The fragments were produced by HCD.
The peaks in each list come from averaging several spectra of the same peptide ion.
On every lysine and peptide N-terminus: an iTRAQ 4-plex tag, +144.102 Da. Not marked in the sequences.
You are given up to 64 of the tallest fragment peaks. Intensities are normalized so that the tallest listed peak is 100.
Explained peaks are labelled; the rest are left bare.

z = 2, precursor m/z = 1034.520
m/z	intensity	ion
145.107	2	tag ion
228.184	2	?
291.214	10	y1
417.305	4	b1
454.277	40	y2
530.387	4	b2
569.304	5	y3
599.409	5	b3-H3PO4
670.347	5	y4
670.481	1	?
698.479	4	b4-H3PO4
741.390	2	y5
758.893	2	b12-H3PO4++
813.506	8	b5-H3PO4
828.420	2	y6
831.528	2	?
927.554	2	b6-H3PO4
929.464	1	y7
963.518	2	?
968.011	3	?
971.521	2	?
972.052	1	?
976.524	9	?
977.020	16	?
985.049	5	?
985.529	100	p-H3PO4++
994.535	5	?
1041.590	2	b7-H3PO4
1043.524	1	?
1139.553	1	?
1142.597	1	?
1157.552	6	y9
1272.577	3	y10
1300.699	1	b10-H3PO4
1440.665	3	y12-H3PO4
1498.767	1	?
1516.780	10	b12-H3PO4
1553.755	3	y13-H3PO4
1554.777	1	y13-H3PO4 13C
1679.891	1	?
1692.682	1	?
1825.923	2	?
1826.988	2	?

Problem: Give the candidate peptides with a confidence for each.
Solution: KLS(ph)VDNNTSATDYK
Probability correct: 99%
Competing matches: none

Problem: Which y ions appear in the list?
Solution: y1, y2, y3, y4, y5, y6, y7, y9 and y10.

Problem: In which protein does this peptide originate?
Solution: Supervillin (Svil, Q8K4L3), residues 855 to 868.